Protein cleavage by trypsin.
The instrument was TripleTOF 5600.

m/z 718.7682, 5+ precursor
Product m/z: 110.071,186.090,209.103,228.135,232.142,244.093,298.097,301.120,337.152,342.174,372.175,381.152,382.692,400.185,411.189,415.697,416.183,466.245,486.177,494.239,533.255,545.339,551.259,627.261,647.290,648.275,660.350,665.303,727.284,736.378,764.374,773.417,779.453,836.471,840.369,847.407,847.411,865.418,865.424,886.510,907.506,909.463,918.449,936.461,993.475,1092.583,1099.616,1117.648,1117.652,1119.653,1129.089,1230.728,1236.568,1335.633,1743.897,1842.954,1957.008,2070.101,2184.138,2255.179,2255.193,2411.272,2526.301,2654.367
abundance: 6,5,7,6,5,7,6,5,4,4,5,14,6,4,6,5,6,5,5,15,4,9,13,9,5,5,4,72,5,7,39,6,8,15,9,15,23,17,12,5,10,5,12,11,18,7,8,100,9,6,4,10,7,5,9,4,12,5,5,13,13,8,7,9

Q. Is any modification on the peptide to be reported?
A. Yes, the peptide has carbamidomethylation on C23.

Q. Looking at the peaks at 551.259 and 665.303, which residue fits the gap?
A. The gap comes to 114.044. The residue that fits is asparagine (N), residue mass 114.043.

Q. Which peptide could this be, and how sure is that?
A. HAGDLGNVTAGADGVANINVTDC(cam)HIPLAGPHSIIGR (confidence 90%)

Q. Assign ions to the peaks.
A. y2+ 232.142, y5+ 545.339, y6+++ 228.135, y7+ 779.453, y8+ 836.471, y9+ 907.506, y11+ 1117.648, y12+ 1230.728, y16+ 1743.897, y17+ 1842.954, y18+ 1957.008, y19+ 2070.101, y20+ 2184.138, y20++ 1092.583, y21+ 2255.179, y23+ 2411.272, y24+ 2526.301, y26+ 2654.367, b2+ 209.103, b4+ 381.152, b5+ 494.239, b6+ 551.259, b7+ 665.303, b8+ 764.374, b8++ 382.692, b9+ 865.418, b10+ 936.461, b11+ 993.475, b14+ 1236.568, b15+ 1335.633, b6-H2O+ 533.255, b7-H2O+ 647.290, b7-NH3+ 648.275, b9-H2O+ 847.407, b10-H2O+ 918.449, a5+ 466.245, a8+ 736.378, internal AGD 244.093, internal C(cam)H 298.097, internal DLGN 400.185, immonium H 110.071

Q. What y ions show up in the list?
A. y2, y5, y6, y7, y8, y9, y11, y12, y16, y17, y18, y19, y20, y21, y23, y24 and y26.

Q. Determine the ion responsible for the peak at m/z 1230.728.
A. Identity of m/z 1230.728: y12+ - the last 12 residues (IPLAGPHSIIGR), charge 1+.

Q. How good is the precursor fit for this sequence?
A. Error +5.3 ppm vs. calculated m/z 718.7644.